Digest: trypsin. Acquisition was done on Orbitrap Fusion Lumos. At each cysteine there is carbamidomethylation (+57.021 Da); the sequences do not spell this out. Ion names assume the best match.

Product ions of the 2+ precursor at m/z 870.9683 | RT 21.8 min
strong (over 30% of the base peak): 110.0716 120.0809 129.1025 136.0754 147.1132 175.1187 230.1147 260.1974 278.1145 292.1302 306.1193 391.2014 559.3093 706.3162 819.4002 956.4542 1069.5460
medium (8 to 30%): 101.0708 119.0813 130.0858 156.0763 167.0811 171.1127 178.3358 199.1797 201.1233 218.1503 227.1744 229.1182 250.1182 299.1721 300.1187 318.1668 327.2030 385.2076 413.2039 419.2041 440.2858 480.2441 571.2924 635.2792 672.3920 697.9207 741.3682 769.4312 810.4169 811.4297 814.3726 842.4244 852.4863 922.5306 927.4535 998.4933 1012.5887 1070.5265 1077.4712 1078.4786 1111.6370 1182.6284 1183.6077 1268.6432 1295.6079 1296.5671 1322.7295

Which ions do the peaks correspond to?
147.1132 [y1], 260.1974 [y2], 559.3093 [y5], 672.3920 [y6], 922.5306 [y8], 1322.7295 [y12], 306.1193 [b3], 419.2041 [b4], 635.2792 [b6], 706.3162 [b7], 819.4002 [b8], 956.4542 [b9], 1069.5460 [b10], 1182.6284 [b11], 741.3682 [b14^2+], 129.1025 [y1-H2O], 130.0858 [y1-NH3], 300.1187 [int(PSD)], 413.2039 [int(LPSD)], 101.0708 [imm(Q)], 110.0716 [imm(H)]

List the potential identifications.
(pyro)-QGHITDAIHILPSDIK
Confidence in the match: almost certain, 99%

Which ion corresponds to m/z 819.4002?
Ion b8 is the peak at m/z 819.4002: the first 8 residues (QGHITDAI), charge 1+.

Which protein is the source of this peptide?
Rhodanese domain-containing protein (VC_2654, Q9KNS7), residues 67 to 82.

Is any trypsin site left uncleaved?
No missed cleavages.